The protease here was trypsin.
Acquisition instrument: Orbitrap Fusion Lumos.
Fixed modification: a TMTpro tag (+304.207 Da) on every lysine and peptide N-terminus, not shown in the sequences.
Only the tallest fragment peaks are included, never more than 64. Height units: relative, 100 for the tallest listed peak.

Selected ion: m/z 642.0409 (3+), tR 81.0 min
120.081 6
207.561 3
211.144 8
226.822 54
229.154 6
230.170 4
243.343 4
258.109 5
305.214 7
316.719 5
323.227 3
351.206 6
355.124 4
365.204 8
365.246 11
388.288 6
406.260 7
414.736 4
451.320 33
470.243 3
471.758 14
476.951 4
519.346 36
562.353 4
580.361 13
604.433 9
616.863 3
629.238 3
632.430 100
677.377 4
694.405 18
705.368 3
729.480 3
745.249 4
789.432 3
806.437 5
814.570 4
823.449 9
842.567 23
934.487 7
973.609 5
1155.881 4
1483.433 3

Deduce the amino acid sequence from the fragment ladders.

At charge 3+, a precursor m/z of 642.0409 gives a neutral mass of 1923.101 Da.

y-ion ladder, read starting at the C-terminus, from H2O plus a proton (19.018):
y1 451.320: +432.302 = K(+304.21)
y2 580.361: +129.041 = E
y3 694.405: +114.044 = N
y4 823.449: +129.044 = E
From the last y ion to the intact peptide (MH+): 1100.66 = an unread stretch

b series from the N-terminal end, starting value H+ (1.007):
b1 406.260: +405.253 = T with the terminal +304.21
b2 519.346: +113.086 = L/I
b3 632.430: +113.084 = L/I
b4 729.480: +97.050 = P
b5 842.567: +113.087 = L/I
b6 973.609: +131.042 = M

Given the precursor mass, the b ion at 973.609 and the y ion at 823.449 break bonds that are 128.06 apart: Q

Matched to TLLPLMQENEK, 1923.100 Da calc. Note that the steps do not separate L from I.

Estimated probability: 0.99
Peak assignments: internal LP at 211.144; internal QE at 258.109; cleaved tag at 305.214; b1 at 406.260; y1 at 451.320; internal PLMQ at 470.243; b2 at 519.346; y2-H2O at 562.353; y2 at 580.361; a3 at 604.433; b3 at 632.430; y3-NH3 at 677.377; y3 at 694.405; b4 at 729.480; a5 at 814.570; y4 at 823.449; b5 at 842.567; y5-NH3 at 934.487; b6 at 973.609